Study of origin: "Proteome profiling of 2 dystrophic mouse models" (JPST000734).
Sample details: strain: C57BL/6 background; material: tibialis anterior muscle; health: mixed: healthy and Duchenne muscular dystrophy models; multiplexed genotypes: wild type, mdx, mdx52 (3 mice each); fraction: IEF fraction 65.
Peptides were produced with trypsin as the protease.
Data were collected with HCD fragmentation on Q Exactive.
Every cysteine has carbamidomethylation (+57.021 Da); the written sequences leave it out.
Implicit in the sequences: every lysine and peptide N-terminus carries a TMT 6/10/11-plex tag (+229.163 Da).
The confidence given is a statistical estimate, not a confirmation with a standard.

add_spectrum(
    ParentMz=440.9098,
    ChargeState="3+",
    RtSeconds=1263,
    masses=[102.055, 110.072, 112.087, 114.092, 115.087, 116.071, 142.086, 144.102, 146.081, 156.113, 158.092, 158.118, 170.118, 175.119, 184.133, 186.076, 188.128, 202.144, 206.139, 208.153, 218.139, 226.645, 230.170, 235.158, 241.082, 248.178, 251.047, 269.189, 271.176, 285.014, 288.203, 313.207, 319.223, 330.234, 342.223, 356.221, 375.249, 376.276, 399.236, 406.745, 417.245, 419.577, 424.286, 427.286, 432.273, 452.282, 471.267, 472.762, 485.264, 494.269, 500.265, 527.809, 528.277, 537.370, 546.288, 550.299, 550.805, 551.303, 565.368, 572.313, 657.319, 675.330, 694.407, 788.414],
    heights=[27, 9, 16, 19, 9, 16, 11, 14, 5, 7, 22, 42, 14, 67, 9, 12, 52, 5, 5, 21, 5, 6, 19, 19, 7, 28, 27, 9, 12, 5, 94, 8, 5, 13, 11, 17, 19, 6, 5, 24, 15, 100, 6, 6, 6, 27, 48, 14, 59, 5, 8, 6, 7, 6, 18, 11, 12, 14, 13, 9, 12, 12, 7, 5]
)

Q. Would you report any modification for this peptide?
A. Yes. On the peptide: oxidation on M1.

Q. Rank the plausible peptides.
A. M(+15.99)RIEEEIR (0.99)

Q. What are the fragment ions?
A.
precursor-CH4SO(3+): 419.577
y2: 288.203
y1: 175.119
imm. E: 102.055
y1-NH3: 158.092
tag ion: 230.170
y4: 546.288
imm. R-NH3: 112.087
y3: 417.245
y7(2+): 472.762
y5-H2O: 657.319
y5: 675.330
y2-NH3: 271.176
y4-H2O: 528.277
y6: 788.414
y3-H2O: 399.236